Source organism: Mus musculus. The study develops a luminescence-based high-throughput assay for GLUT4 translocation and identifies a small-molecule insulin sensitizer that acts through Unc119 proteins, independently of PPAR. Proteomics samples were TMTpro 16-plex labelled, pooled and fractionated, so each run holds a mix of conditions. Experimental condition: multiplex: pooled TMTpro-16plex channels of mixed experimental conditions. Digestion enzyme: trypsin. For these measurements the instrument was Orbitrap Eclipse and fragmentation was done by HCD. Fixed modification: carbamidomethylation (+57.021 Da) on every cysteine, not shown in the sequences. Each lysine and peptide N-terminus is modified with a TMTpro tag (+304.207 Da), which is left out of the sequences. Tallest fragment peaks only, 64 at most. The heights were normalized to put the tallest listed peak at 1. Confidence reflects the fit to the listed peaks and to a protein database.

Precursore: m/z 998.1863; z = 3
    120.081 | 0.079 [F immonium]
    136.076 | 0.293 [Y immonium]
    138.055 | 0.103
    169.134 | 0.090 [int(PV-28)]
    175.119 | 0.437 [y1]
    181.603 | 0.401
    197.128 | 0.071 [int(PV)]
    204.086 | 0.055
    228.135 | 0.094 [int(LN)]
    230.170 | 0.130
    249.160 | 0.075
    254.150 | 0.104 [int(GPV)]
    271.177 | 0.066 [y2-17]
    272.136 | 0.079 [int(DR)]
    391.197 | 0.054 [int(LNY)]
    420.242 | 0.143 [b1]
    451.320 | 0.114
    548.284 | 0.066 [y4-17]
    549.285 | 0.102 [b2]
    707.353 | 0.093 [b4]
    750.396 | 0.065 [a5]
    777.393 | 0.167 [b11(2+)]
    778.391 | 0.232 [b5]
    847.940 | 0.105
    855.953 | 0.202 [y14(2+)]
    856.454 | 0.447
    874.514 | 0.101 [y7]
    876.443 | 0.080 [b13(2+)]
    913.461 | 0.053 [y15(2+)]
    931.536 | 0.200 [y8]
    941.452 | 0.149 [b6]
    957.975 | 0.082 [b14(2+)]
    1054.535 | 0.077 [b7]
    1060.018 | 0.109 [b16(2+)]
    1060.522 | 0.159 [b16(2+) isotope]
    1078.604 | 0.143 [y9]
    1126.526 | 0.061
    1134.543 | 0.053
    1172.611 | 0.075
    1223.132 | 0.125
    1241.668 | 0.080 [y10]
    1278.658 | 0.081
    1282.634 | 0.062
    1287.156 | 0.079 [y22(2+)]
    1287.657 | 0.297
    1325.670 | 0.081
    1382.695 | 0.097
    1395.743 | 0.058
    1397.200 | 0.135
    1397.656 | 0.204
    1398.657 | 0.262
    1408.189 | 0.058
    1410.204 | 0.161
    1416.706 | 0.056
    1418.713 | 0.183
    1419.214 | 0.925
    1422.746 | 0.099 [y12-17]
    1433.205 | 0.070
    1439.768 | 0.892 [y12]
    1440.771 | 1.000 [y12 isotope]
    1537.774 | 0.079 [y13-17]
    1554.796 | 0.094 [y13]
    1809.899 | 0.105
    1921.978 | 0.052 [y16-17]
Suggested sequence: DETGAYLIDRDPTYFGPVLNYLR (prob. 99%)
Modified residues: only the fixed ones; Chemical formula: C131[13C]7H207N31[15N]2O41; Calculated monoisotopic mass: 2991.5303 Da; Precursor error: +2.3 ppm; Bonds covered: 15 of 22; Protein: BTB/POZ domain-containing protein KCTD5 (Kctd5, Q8VC57); Protein positions: 85-107; Taxon: Mus musculus; Measured neutral mass: 2991.537 Da